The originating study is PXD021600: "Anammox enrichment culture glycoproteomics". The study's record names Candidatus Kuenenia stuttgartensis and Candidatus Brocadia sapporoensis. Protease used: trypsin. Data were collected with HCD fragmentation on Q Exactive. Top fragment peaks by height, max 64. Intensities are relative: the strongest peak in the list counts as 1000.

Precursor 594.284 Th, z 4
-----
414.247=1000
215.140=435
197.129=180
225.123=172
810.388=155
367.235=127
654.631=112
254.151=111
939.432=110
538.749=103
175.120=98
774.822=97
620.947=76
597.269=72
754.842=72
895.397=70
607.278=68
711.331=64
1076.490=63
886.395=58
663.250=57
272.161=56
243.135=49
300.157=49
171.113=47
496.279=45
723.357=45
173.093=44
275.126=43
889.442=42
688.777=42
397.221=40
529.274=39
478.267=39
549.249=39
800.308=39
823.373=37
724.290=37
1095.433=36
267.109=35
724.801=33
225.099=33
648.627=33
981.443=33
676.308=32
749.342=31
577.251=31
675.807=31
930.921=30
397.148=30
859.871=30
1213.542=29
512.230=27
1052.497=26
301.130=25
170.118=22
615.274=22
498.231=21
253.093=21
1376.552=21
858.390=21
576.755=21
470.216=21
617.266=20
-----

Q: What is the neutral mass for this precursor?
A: Computed: 2373.107 Da. Method: (m/z − 1.00728) × 4.

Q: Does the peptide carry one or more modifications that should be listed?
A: No modifications to list.

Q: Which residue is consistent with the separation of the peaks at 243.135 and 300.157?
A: The residue matching the gap of 57.022 is glycine (G), residue mass 57.021.

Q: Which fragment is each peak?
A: 414.247 y4, 215.140 a2, 225.123 b2-H2O, 810.388 y8, 654.631 y19³⁺, 939.432 y9, 538.749 y10²⁺, 175.120 y1, 620.947 y18³⁺, 597.269 y17³⁺, 754.842 y14²⁺, 895.397 y17²⁺, 607.278 y11²⁺, 711.331 y13²⁺, 1076.490 y10, 886.395 y17-H2O²⁺, 272.161 a3, 243.135 b2, 300.157 b3, 171.113 int. LG, 496.279 b5-H2O, 723.357 y7, 173.093 int. TA, 275.126 int. HH, 397.221 y4-NH3, 529.274 y5, 549.249 y15³⁺, 823.373 y15²⁺, 267.109 int. HE, 225.099 int. SH, 981.443 y19²⁺, 676.308 y12²⁺ iso1, 675.807 y12²⁺, 930.921 y18²⁺, 397.148 int. SGHD, 1213.542 y11, 253.093 int. HD, 470.216 y9²⁺

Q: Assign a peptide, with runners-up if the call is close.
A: ELGITAGSHSAHHHESGHDPAAR
ID confidence: 99%
Close rivals: none

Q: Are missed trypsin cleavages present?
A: None were missed.